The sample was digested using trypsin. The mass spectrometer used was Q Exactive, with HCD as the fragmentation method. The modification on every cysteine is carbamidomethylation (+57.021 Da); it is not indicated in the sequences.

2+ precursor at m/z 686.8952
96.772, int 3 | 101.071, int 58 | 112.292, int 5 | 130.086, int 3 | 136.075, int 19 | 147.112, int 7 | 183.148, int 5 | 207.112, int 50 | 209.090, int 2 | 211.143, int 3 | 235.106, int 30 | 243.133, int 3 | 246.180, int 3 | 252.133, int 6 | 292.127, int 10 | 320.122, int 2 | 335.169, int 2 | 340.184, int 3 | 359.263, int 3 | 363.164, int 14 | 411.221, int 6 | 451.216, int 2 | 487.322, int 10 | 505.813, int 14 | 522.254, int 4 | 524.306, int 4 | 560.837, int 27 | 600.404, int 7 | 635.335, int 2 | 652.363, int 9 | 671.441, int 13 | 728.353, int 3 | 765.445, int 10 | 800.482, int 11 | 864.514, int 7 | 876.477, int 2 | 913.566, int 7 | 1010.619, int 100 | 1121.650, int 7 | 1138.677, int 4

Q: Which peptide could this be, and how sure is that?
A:
- AYQPLEAIQLVK	0.99

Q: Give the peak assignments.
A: 147.112 [y1]; 246.180 [y2]; 359.263 [y3]; 487.322 [y4]; 600.404 [y5]; 671.441 [y6]; 800.482 [y7]; 913.566 [y8]; 1010.619 [y9]; 505.813 [y9++]; 1138.677 [y10]; 235.106 [b2]; 363.164 [b3]; 130.086 [y1-NH3]; 1121.650 [y10-NH3]; 560.837 [y10-H2O++]; 207.112 [a2]; 335.169 [a3]; 183.148 [internal PL-CO]; 211.143 [internal PL]; 243.133 [internal LE]; 292.127 [internal YQ]; 340.184 [internal PLE]; 411.221 [internal PLEA]; 524.306 [internal PLEAI]; 652.363 [internal PLEAIQ]; 101.071 [immonium Q]; 136.075 [immonium Y]